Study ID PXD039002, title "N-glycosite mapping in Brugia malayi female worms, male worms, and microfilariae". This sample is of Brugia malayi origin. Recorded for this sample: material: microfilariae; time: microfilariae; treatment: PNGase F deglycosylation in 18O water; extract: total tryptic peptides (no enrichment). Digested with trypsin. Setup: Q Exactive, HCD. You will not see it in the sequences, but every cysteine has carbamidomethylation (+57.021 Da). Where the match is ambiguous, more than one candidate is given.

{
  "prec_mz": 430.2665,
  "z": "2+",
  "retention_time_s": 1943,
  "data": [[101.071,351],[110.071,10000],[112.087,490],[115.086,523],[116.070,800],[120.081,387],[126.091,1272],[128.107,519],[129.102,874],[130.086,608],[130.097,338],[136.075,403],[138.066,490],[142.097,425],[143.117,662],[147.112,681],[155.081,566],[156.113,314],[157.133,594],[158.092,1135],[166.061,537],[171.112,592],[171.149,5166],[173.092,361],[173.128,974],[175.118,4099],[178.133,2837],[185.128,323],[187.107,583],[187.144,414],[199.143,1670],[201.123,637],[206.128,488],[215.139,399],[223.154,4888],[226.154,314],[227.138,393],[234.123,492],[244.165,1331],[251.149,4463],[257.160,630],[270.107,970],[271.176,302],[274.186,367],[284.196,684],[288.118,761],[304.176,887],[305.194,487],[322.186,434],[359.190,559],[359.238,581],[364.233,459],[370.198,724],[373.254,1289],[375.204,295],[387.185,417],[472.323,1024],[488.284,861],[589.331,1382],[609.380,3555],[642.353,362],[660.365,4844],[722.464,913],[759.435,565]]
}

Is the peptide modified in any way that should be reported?
Negative.

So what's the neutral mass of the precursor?
M = (m/z − 1.00728) × 2 = 858.518 Da.

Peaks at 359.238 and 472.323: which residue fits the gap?
They sit 113.085 apart, and that matches leucine or isoleucine (L/I) (residue mass 113.084).

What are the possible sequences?
HLHLAIR [95%]

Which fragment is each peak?
* 175.118 = y1
* 359.238 = y3
* 472.323 = y4
* 609.380 = y5
* 305.194 = y5^2
* 722.464 = y6
* 251.149 = b2
* 158.092 = y1-NH3
* 271.176 = y2-NH3
* 370.198 = b3-H2O
* 223.154 = a2
* 157.133 = LA-CO internal
* 185.128 = LA internal
* 322.186 = HLA internal
* 364.233 = LHL internal
* 110.071 = Imm-H
* 112.087 = Imm-R-NH3

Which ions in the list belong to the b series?
b2.